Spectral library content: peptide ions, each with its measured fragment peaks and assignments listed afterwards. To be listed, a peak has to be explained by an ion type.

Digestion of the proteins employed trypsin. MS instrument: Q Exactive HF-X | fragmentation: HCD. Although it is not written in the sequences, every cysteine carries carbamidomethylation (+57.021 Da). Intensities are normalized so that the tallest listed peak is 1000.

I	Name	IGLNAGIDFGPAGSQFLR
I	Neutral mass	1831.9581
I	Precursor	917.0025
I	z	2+
Product m/z  norm. int.  Annotation
120.083  103  imm. F
158.095  52  y(1)-NH3+
171.115  131  b(2)+
175.121  188  y(1)+
186.090  146  internal-NA
228.138  134  internal-LN
242.153  92  internal-AGI
243.112  143  internal-NAG
284.200  93  b(3)+
285.160  203  internal-GLN
288.207  90  y(2)+
299.176  74  internal-LNA
356.197  417  internal-GLNA
381.218  84  b(4)-NH3+
398.246  168  b(4)+
435.279  100  y(3)+
441.286  86  a(5)+
452.258  147  b(5)-NH3+
469.284  169  b(5)+
498.308  70  a(6)+
509.278  295  b(6)-NH3+
526.305  184  b(6)+
563.333  64  y(4)+
611.397  57  a(7)+
622.366  121  b(7)-NH3+
639.393  62  b(7)+
650.371  73  y(5)+
707.393  202  y(6)+
875.484  545  y(8)+
907.992  61  parent-H2O++
908.491  116  parent-NH3++
932.506  935  y(9)+
1079.578  623  y(10)+
1194.606  1000  y(11)+
1307.691  200  y(12)+
1364.714  588  y(13)+
1435.748  220  y(14)+
Estimated probability: 0.99

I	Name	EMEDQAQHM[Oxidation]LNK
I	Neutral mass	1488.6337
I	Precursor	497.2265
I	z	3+
Product m/z  norm. int.  Annotation
101.073  221  imm. Q
102.057  637  a(1)+
104.055  215  imm. M
110.073  268  imm. H
129.104  1000  y(1)-H2O+
130.088  264  y(1)-NH3+
147.115  537  y(1)+
233.099  451  a(2)+
243.083  458  b(2)-H2O+
244.132  102  y(2)-NH3+
261.095  112  b(2)+
261.159  310  y(2)+
329.676  109  y(5)++
355.130  307  internal-EDQ-H2O
372.128  96  b(3)-H2O+
373.140  119  internal-EDQ
374.245  124  y(3)+
385.194  167  y(6)-NH3++
397.225  90  y(7)-CH4SO++
429.225  338  y(7)++
457.285  107  y(4)-CH4SO+
484.743  569  y(8)-NH3++
493.256  106  y(8)++
518.769  228  y(9)-CH4SO++
521.283  199  y(4)+
550.770  428  y(9)++
583.292  219  y(10)-CH4SO++
594.344  154  y(5)-CH4SO+
606.287  610  y(10)-H2O++
615.292  506  y(10)++
658.344  366  y(5)+
680.817  75  y(11)++
786.408  105  y(6)+
857.444  172  y(7)+
Estimated probability: 0.99

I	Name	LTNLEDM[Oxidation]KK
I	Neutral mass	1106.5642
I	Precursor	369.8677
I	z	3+
Product m/z  norm. int.  Annotation
104.055  185  imm. M
129.104  1000  y(1)-H2O+
147.115  128  y(1)+
187.147  221  a(2)+
197.132  199  b(2)-H2O+
211.628  128  y(3)++
215.143  130  b(2)+
390.206  123  y(6)++
447.228  188  y(7)++
489.240  169  y(8)-NH3++
497.755  489  y(8)++
537.276  176  y(4)+
666.319  438  y(5)+
779.404  284  y(6)+
Estimated probability: 0.99

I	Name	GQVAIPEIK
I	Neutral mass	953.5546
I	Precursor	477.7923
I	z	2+
Product m/z  norm. int.  Annotation
129.104  391  y(1)-H2O+
130.088  210  y(1)-NH3+
147.115  405  y(1)+
158.095  54  a(2)+
169.063  421  b(2)-NH3+
171.116  61  internal-VA
186.090  1000  b(2)+
215.142  71  internal-EI-CO
227.106  191  internal-PE
242.191  50  y(2)-H2O+
243.138  55  internal-EI
260.201  247  y(2)+
285.160  136  b(3)+
340.191  188  internal-IPE
356.198  60  b(4)+
371.234  57  y(3)-H2O+
486.299  958  y(4)+
599.389  147  y(5)+
670.422  386  y(6)+
769.493  343  y(7)+
Estimated probability: 0.99